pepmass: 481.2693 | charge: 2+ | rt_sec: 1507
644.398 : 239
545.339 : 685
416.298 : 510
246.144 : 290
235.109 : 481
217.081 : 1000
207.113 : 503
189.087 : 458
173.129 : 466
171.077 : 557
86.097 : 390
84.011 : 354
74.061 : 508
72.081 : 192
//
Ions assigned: y3 +LRK at 416.298, y4 +E at 545.339, y5 +V at 644.398, b2 +TD at 217.081, a1 at 74.061, a2 at 189.087, Imm-V at 72.081, Imm-L/I at 86.097
Top candidate: TDTVELRK, 99%
Modified residues: none | Molecular formula: C40H72N12O15 | Explained intensity: 60% | Taxon: Streptococcus pneumoniae | Measured neutral mass: 960.524 Da | Residues whose order the peaks leave open: T1-D2, L6-K8

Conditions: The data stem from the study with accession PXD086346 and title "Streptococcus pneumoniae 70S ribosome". Sample origin: Streptococcus pneumoniae TIGR4. Sample conditions: strain: TIGR4; material: purified 70S ribosome; extract: in-gel trypsin digest, three gel slices. The digestion used trypsin. Mass spectrometer: Q Exactive HF.